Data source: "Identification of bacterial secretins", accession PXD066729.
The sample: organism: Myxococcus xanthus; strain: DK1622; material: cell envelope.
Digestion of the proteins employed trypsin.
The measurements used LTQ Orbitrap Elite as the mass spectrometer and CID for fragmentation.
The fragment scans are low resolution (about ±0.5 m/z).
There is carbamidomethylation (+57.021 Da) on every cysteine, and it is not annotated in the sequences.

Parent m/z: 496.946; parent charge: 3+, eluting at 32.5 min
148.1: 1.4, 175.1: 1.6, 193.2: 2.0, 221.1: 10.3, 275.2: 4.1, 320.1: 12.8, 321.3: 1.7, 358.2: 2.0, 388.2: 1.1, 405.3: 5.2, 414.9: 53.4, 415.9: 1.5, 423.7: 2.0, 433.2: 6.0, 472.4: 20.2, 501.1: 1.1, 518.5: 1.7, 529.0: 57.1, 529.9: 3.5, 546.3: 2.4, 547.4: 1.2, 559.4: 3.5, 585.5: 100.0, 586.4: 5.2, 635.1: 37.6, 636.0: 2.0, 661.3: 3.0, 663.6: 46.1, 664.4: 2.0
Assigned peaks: y1 +R 175.1; y5 559.4; y6++ +R 358.2; y7++ +L 414.9; y8++ +N[+0.9840] 472.4; y9++ +L 529.0; y10++ +I 585.5; y11++ +V 635.1; y12++ +G 663.6; b2 +YG 221.1; b3 +V 320.1; b4 +I 433.2; b5 +L 546.3; b6 +N[+0.9840] 661.3; a2 193.2; a4 405.3
Proposed sequence: YGVILN[+0.9840]LRPTADR
Conf.: 99%
Molecular formula: C66H109N19O20
Bond coverage: 9 of 12
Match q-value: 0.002
Residues the ladder does not order: P9-D12